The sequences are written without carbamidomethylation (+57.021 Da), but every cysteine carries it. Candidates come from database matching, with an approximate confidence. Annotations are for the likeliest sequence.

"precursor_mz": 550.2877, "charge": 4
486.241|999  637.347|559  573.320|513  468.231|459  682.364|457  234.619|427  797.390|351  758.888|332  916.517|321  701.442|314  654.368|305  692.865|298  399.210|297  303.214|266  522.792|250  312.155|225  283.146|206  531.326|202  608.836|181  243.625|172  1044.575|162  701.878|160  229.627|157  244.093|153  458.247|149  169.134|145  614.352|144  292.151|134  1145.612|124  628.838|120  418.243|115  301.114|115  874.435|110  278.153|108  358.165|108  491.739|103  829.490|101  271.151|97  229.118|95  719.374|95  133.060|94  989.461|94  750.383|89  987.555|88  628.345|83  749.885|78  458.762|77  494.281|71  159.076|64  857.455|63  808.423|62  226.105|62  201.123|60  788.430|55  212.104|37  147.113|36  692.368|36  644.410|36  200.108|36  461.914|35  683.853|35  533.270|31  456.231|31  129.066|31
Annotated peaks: 129.066 int. GA, 147.113 y1, 159.076 int. TG, 200.108 b3²⁺, 201.123 int. LD-CO, 229.118 int. LD, 234.619 b4-H2O²⁺, 243.625 b4²⁺, 244.093 int. DQ, 271.151 b2, 283.146 b5-H2O²⁺, 292.151 b5²⁺, 301.114 int. DQG, 303.214 y2, 312.155 int. PVD, 399.210 b3, 418.243 y3, 458.247 a4, 458.762 y8²⁺, 468.231 b4-H2O, 486.241 b4, 491.739 b9²⁺, 494.281 y9²⁺, 522.792 y10²⁺, 531.326 y4, 573.320 y11²⁺, 608.836 y12²⁺, 628.345 y13-H2O²⁺, 628.838 y13-NH3²⁺, 637.347 y13²⁺, 644.410 y5, 654.368 a6, 682.364 b6, 692.368 y14-H2O²⁺, 692.865 y14-NH3²⁺, 749.885 y15-H2O²⁺, 750.383 y15-NH3²⁺, 758.888 y15²⁺, 797.390 b7, 808.423 y16²⁺, 829.490 y7, 916.517 y8, 987.555 y9, 1044.575 y10
Suggested sequence: RNQSPVDQGATGASQGLLDRK
Confidence in the match: almost certain, 99%
Modifications: none | Elemental formula: C89H152N32O33 | Calculated monoisotopic mass: 2197.1200 Da | Intensity explained: 82% | Cleavages seen: 18 of 20 | Observed mass: 2197.122 Da | Residues the ladder does not order: R1-N2, Q15-G16

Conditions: Taxon: Homo sapiens. Proteolytic enzyme: trypsin. The data were collected using HCD fragmentation.